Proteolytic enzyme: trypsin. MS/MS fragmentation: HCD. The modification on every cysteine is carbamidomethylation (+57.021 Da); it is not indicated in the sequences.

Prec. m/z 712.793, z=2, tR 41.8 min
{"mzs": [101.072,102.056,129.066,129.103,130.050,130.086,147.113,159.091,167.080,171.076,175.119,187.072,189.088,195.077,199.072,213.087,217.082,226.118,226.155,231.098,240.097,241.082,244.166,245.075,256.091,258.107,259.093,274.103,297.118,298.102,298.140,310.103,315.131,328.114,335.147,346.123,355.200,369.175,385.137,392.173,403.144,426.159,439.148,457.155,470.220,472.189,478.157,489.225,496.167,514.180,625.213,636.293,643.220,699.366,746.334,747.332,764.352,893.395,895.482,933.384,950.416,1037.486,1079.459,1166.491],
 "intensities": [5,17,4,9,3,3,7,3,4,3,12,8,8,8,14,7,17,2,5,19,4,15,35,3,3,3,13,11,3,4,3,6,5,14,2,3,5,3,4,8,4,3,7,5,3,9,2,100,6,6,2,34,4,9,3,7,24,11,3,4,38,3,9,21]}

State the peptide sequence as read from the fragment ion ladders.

Precursor at m/z 712.793 and 2+, hence neutral mass 1423.571 Da.

y ladder, starting at 19.018 for water plus a proton, read from the C-terminus:
y1 175.119: +156.101 = R
y2 335.147: +160.028 = C(+57.02)
y3 392.173: +57.026 = G
y4 489.225: +97.052 = P
y5 636.293: +147.068 = F
y6 764.352: +128.059 = Q
y7 893.395: +129.043 = E
y8 950.416: +57.021 = G
y9 1079.459: +129.043 = E
y10 1166.491: +87.032 = S
Delta mass, final y ion to intact peptide (MH+): 258.09 = maybe E + E

The b series is read from the N-terminus and starts from a proton (1.007):
b2 259.093: +258.086 = maybe E + E
b3 346.123: +87.030 = S

Result: (258.086 Da)SEGEQFPGCR, incomplete where a mass is shown.

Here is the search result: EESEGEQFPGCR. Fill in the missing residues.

258.086 Da is EE, whose residues add up to 258.085.
Its calculated mass is 1423.567 Da, and the precursor gives 1423.571.

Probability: 99%
Ion assignments: 489.225 (y4) | 950.416 (y8) | 636.293 (y5) | 764.352 (y6) | 1166.491 (y10) | 231.098 (a2) | 102.056 (a1) | 217.082 (internal ES) | 241.082 (b2-H2O) | 328.114 (b3-H2O) | 199.072 (internal ES-H2O) | 259.093 (b2) | 175.119 (y1) | 893.395 (y7) | 274.103 (internal SEG) | 1079.459 (y9) | 187.072 (internal EG) | 392.173 (y3) | 189.088 (internal ES-CO) | 747.332 (y6-NH3) | 514.180 (b5-H2O) | 457.155 (b4-H2O) | 315.131 (internal GEQ) | 101.072 (immonium Q) | 933.384 (y8-NH3) | 643.220 (b6-H2O) | 240.097 (internal EQ-H2O) | 403.144 (internal ESEG) | 346.123 (b3) | 256.091 (internal SEG-H2O) | 297.118 (internal GEQ-H2O) | 258.107 (internal EQ) | 335.147 (y2)